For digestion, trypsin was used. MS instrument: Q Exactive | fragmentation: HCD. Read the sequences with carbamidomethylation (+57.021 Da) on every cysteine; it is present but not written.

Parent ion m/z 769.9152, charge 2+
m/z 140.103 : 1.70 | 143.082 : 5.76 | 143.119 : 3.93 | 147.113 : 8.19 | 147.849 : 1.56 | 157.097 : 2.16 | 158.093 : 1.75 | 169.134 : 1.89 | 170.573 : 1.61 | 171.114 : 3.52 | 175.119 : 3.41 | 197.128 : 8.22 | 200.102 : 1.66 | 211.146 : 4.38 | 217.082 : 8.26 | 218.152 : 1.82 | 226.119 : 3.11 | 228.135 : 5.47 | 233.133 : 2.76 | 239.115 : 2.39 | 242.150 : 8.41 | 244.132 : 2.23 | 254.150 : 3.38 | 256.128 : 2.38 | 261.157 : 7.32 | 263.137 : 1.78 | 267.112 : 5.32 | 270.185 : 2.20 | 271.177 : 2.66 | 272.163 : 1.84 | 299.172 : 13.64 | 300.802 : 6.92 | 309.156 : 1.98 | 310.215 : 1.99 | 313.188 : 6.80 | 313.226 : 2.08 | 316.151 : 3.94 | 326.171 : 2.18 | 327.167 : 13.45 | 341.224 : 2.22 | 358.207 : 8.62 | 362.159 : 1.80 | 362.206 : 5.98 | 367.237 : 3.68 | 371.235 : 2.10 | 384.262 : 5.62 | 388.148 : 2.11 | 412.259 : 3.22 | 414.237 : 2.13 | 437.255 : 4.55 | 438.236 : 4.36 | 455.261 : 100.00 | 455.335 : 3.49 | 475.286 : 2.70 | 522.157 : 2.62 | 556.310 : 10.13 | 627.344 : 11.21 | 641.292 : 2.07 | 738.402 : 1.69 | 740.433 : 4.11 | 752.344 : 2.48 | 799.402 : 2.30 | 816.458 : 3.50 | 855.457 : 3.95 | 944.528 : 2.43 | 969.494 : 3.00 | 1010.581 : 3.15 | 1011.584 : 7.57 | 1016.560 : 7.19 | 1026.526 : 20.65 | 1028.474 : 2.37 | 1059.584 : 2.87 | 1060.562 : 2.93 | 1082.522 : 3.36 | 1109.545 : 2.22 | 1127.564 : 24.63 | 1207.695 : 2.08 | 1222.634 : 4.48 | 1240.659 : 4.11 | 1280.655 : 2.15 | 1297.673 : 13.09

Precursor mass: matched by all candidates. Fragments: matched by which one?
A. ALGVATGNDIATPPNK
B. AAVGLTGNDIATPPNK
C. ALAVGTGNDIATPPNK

Option B. Matching the b and y ions to the spectrum gives 16 for A, 18 for B and 13 for C.

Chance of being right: 99%
Annotation: {"y1": 147.11, "y2": 261.16, "y3": 358.21, "y4": 455.26, "y5": 556.31, "y6": 627.34, "y7": 740.43, "y8": 855.46, "y9": 969.49, "y10": 1026.53, "y11": 1127.56, "y12": 1240.66, "y13": 1297.67, "b2": 143.08, "b3": 242.15, "b4": 299.17, "b5": 412.26, "b9": 799.40, "y2-NH3": 244.13, "y4-NH3": 438.24, "y11-H2O": 1109.55, "y12-H2O": 1222.63, "y13-NH3": 1280.66, "a4": 271.18, "a5": 384.26, "internal AV-CO": 143.12, "internal VG": 157.10, "internal AV": 171.11, "internal AVG": 228.14, "internal GLT-H2O": 254.15, "internal GLT": 272.16, "internal PPN": 309.16, "internal TGND": 388.15}